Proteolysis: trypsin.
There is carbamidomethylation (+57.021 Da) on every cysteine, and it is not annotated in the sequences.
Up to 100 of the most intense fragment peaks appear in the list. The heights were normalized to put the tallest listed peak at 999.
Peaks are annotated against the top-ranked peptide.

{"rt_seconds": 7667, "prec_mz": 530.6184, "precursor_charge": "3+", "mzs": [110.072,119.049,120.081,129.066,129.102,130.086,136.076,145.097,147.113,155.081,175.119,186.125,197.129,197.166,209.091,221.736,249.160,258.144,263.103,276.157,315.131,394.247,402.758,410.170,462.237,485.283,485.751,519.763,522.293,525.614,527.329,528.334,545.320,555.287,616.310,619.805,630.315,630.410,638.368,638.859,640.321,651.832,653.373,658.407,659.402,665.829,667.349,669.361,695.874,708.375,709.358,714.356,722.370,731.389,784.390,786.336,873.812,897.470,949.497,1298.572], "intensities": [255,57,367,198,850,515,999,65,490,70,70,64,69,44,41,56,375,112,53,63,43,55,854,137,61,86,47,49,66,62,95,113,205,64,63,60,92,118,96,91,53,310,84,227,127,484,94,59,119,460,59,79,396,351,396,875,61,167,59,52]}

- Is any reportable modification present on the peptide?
  No reportable modification.

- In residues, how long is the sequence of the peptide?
  15 residues long.

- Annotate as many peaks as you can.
  y1 +K 147.113
y7^2 402.758
y11^2 638.368
y12^2 +D 695.874
y13^2 +A 731.389
b2 +GA 129.066
b4 +AD 315.131
b8 786.336
b12^2 630.315
b13^2 +A 665.829
b14^2 +L 722.370
y1-H2O 129.102
y1-NH3 130.086
y7-NH3^2 394.247
F immonium 120.081

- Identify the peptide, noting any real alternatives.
  GAADAERDIRGFALK [0.99]